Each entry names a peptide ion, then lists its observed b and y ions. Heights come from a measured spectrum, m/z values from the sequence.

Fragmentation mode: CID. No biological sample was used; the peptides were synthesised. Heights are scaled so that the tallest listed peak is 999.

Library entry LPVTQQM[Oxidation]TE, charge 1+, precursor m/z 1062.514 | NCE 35
396.144: 61 [y3]
411.260: 82 [b4]
524.202: 326 [y4]
539.319: 438 [b5]
652.261: 163 [y5]
667.377: 999 [b6]
753.308: 785 [y6]
814.413: 581 [b7]
852.377: 112 [y7]
915.460: 571 [b8]
949.430: 550 [y8]

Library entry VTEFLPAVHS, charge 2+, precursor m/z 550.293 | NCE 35
201.123: 80 [b2]
243.109: 50 [y2]
255.637: 20 [y5(2+)]
312.179: 120 [y6(2+)]
330.166: 40 [b3]
413.214: 30 [y4]
450.235: 110 [y8(2+)]
477.234: 110 [b4]
497.771: 210 [b9(2+)]
500.759: 70 [y9(2+)]
510.267: 999 [y5]
590.318: 390 [b5]
623.351: 230 [y6]
687.371: 10 [b6]
770.420: 300 [y7]
857.477: 80 [b8]
899.462: 360 [y8]
1000.510: 20 [y9]

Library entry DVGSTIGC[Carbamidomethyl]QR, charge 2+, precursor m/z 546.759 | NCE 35
175.119: 65 [y1]
215.103: 109 [b2]
272.124: 87 [b3]
303.178: 87 [y2]
359.156: 130 [b4]
411.200: 282 [y7(2+)]
439.711: 434 [y8(2+)]
460.204: 109 [b5]
463.208: 174 [y3]
489.245: 239 [y9(2+)]
520.230: 999 [y4]
573.288: 348 [b6]
630.309: 87 [b7]
633.314: 282 [y5]
734.361: 304 [y6]
790.340: 43 [b8]
821.393: 130 [y7]
878.415: 413 [y8]
918.399: 65 [b9]

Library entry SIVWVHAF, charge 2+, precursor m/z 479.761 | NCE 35
166.086: 100 [y1]
201.123: 370 [b2]
237.123: 30 [y2]
300.192: 180 [b3]
374.182: 80 [y3]
379.703: 350 [y6(2+)]
397.221: 110 [b7(2+)]
436.245: 40 [y7(2+)]
473.251: 150 [y4]
486.271: 30 [b4]
585.340: 40 [b5]
659.330: 390 [y5]
722.398: 20 [b6]
758.398: 999 [y6]
793.436: 130 [b7]

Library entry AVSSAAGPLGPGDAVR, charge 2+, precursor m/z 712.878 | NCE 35
258.145: 10 [b3]
274.187: 20 [y2]
345.224: 50 [y3]
416.214: 80 [b5]
441.246: 20 [y9(2+)]
460.251: 30 [y4]
469.756: 140 [y10(2+)]
487.251: 160 [b6]
505.275: 30 [y11(2+)]
517.273: 10 [y5]
540.793: 50 [y12(2+)]
544.273: 150 [b7]
584.309: 90 [y13(2+)]
614.326: 330 [y6]
627.826: 300 [y14(2+)]
641.325: 20 [b8]
671.347: 509 [y7]
677.360: 20 [y15(2+)]
754.409: 170 [b9]
784.431: 30 [y8]
811.431: 130 [b10]
881.484: 849 [y9]
938.505: 999 [y10]
965.505: 20 [b12]
1009.543: 519 [y11]
1080.532: 100 [b13]
1151.569: 20 [b14]
1167.612: 20 [y13]
1250.638: 60 [b15]
1254.644: 30 [y14]

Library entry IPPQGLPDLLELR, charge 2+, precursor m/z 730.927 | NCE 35
288.203: 30 [y2]
493.277: 20 [b5]
530.330: 10 [y4]
606.361: 80 [b6]
625.859: 290 [y11(2+)]
643.414: 40 [y5]
674.385: 999 [y12(2+)]
703.414: 60 [b7]
818.441: 20 [b8]
855.493: 130 [y7]
968.578: 20 [y8]
1025.599: 50 [y9]
1173.651: 20 [b11]
1250.710: 240 [y11]

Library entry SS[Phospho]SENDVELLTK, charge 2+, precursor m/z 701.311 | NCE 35
248.160: 380 [y2]
255.038: 100 [b2]
342.070: 60 [b3]
351.723: 10 [y6(2+)]
361.245: 380 [y3]
466.258: 20 [y8(2+)]
471.112: 50 [b4]
474.329: 460 [y4]
530.780: 20 [y9(2+)]
574.296: 150 [y10(2+)]
585.155: 210 [b5]
603.371: 999 [y5]
657.795: 130 [y11(2+)]
799.251: 130 [b7]
817.467: 190 [y7]
928.293: 90 [b8]
931.509: 420 [y8]
1041.377: 110 [b9]
1060.552: 180 [y9]
1147.584: 180 [y10]
1154.461: 140 [b10]
1255.509: 150 [b11]

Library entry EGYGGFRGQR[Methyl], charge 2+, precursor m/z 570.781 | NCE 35
189.135: 60 [y1]
339.196: 10 [y5(2+)]
367.706: 20 [y6(2+)]
374.215: 100 [y3]
396.217: 30 [y7(2+)]
476.717: 10 [b9(2+)]
477.749: 50 [y8(2+)]
506.260: 999 [y9(2+)]
530.316: 20 [y4]
767.347: 30 [b7]
824.369: 10 [b8]
952.427: 130 [b9]

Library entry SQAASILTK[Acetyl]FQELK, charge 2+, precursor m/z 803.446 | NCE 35
260.197: 160 [y2]
287.135: 100 [b3]
358.172: 70 [b4]
389.239: 340 [y3]
445.204: 70 [b5]
468.263: 10 [y7(2+)]
517.298: 300 [y4]
524.805: 30 [y8(2+)]
545.301: 40 [b10(2+)]
558.288: 190 [b6]
581.348: 20 [y9(2+)]
624.864: 10 [y10(2+)]
660.382: 50 [y11(2+)]
664.366: 849 [y5]
671.372: 250 [b7]
673.851: 90 [b12(2+)]
695.901: 90 [y12(2+)]
730.393: 50 [b13(2+)]
772.420: 280 [b8]
834.472: 450 [y6]
935.520: 999 [y7]
942.525: 300 [b9]
1048.604: 829 [y8]
1089.594: 220 [b10]
1161.688: 170 [y9]
1217.652: 400 [b11]
1248.720: 300 [y10]
1319.757: 120 [y11]
1346.695: 260 [b12]
1390.794: 150 [y12]
1459.779: 250 [b13]